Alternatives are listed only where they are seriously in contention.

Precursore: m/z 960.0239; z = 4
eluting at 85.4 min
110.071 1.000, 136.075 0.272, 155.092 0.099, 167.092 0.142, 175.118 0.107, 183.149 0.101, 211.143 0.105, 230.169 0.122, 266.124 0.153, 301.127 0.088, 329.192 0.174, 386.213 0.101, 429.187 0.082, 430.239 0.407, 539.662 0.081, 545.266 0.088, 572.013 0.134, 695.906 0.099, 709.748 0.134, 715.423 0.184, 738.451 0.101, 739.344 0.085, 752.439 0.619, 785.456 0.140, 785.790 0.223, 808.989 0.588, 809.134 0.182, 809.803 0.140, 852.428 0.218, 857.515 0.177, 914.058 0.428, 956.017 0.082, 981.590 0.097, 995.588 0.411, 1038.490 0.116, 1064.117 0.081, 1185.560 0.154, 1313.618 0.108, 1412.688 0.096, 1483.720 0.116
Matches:
1) [TMT6plex]-LK[TMT6plex]EREEFLIPIYHQVAVQFADLH[Carbamidomethyl]DTPGR (highly likely, 90%)
Modified residues: a TMT 6/10/11-plex tag on the N-terminus, a TMT 6/10/11-plex tag on K2 and carbamidomethylation on H23
Molecular formula: C170[13C]8H276N44[15N]2O48
Error: -3.0 ppm
Matched intensity: 80%
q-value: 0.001
Protein match: Acetyl-CoA carboxylase 1 (Acaca, Q5SWU9)
Position in protein: 2167-2194
Neutral mass: 3836.066 Da
Order taken from the database: L1-F7, Q14-V15, A20-D21, P26-G27
Fragment annotation:
110.071,imm(H)
136.075,imm(Y)
175.118,y1
183.149,int(IP-CO)
211.143,int(IP)
230.169,intact tag
266.124,int(HQ)
301.127,int(YH)
329.192,y3
429.187,int(YHQ)
430.239,y4
539.662,b9^3
545.266,y5
572.013,b10^3
695.906,b7^2
709.748,b13^3
739.344,y6
785.456,b15^3
785.790,b15^3 isotope
808.989,b9^2
809.134,b16^3
852.428,y7
857.515,b10^2
914.058,b11^2
995.588,b12^2
1038.490,y9
1064.117,b13^2
1185.560,y10
1313.618,y11
1412.688,y12
1483.720,y13

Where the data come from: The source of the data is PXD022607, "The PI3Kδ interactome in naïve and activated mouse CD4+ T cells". Source organism: Mus musculus. Sample conditions: material: CD4+ T cell blasts; extract: streptavidin affinity purification; mixed: p110δ-AviTag vs control pull-down, unstimulated vs TCR-stimulated. The digestion used trypsin. Precursors were fragmented using HCD; instrument: Q Exactive Plus.